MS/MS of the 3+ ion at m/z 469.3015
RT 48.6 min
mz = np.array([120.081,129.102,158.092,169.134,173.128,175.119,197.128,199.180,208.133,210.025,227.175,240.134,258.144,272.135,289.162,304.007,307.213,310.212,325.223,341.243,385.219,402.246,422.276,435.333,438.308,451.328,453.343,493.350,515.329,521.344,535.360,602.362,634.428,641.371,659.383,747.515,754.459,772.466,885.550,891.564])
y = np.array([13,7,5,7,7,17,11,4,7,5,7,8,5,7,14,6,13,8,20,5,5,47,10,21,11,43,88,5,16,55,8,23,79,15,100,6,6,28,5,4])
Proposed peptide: KPVPVLLGSLLNR (near certain, 99%)
Formula: C65H116N18O16
Error: +0.7 ppm
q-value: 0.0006
Residues whose order the peaks leave open: K1-V3
Fragment matches:
* 158.09 = y1-NH3
* 169.13 = internal PV-CO
* 175.12 = y1
* 197.13 = internal PV
* 199.18 = internal LL-CO
* 227.18 = internal LL
* 240.13 = internal LGS-H2O
* 258.14 = internal LGS
* 272.14 = y2-NH3
* 289.16 = y2
* 307.21 = b3-H2O
* 310.21 = internal PVL
* 325.22 = b3
* 385.22 = y3-NH3
* 402.25 = y3
* 422.28 = b4
* 493.35 = a5
* 515.33 = y4
* 521.34 = b5
* 602.36 = y5
* 634.43 = b6
* 641.37 = y6-H2O
* 659.38 = y6
* 747.52 = b7
* 754.46 = y7-H2O
* 772.47 = y7
* 885.55 = y8
* 891.56 = b9

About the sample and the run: Organism of origin: Homo sapiens. Conditions of this sample: material: oocyte (single cell); time: metaphase II; treatment: in vivo maturation. Digestion enzyme: trypsin. Instrument: Q Exactive HF, HCD.